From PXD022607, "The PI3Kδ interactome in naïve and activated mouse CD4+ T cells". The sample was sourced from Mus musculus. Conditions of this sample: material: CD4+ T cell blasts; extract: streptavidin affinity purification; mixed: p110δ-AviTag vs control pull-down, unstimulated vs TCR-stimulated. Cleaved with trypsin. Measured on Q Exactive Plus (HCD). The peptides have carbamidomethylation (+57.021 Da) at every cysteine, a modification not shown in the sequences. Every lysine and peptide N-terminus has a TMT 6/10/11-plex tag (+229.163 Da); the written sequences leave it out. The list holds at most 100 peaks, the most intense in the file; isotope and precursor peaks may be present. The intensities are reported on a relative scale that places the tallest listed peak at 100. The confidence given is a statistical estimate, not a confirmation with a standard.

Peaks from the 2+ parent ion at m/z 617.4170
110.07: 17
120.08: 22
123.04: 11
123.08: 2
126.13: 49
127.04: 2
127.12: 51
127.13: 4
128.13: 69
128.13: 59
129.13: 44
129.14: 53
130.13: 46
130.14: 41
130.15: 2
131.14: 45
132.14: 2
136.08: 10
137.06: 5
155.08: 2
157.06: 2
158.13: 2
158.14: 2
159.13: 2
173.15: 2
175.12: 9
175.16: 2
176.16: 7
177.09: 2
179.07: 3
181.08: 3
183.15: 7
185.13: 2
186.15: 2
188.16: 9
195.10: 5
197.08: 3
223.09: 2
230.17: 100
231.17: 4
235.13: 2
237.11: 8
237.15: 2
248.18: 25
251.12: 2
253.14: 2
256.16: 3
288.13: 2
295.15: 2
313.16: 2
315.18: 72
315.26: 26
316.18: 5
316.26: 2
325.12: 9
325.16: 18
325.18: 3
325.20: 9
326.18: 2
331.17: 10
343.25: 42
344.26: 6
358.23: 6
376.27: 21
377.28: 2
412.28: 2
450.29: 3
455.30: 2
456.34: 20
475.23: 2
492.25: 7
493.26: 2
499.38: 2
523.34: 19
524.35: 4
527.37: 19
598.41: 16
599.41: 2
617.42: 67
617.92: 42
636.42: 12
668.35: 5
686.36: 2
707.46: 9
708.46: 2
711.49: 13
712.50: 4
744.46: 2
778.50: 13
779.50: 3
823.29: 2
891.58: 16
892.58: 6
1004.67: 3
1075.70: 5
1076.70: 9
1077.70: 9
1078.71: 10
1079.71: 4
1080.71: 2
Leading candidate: IIAALFK
ID confidence: 0.99
Modifications: only the fixed ones
Explained intensity: 73%
Backbone bonds with an ion: 6 of 6
Protein: Transformation/transcription domain-associated protein (Trrap, Q80YV3)
Residues: 104-110
Species: Mus musculus
Measured neutral mass: 1232.819 Da
Residues the ladder does not order: none
Matched peaks:
120.08: imm(F)
126.13: tag reporter
127.12: tag reporter
127.13: tag reporter
128.13: tag reporter
128.13: tag reporter
129.13: tag reporter
129.14: tag reporter
130.13: tag reporter
130.14: tag reporter
130.15: tag reporter
131.14: tag reporter
132.14: tag reporter M+1
230.17: whole tag
231.17: whole tag M+1
256.16: internal IAA
315.26: a1+
316.26: a1+ M+1
343.25: b1+
344.26: b1+ M+1
376.27: y1+
377.28: y1+ M+1
456.34: b2+
499.38: a3+
523.34: y2+
524.35: y2+ M+1
527.37: b3+
598.41: b4+
599.41: b4+ M+1
617.42: precursor++
617.92: precursor++ M+1
636.42: y3+
707.46: y4+
708.46: y4+ M+1
711.49: b5+
712.50: b5+ M+1
778.50: y5+
779.50: y5+ M+1
891.58: y6+
892.58: y6+ M+1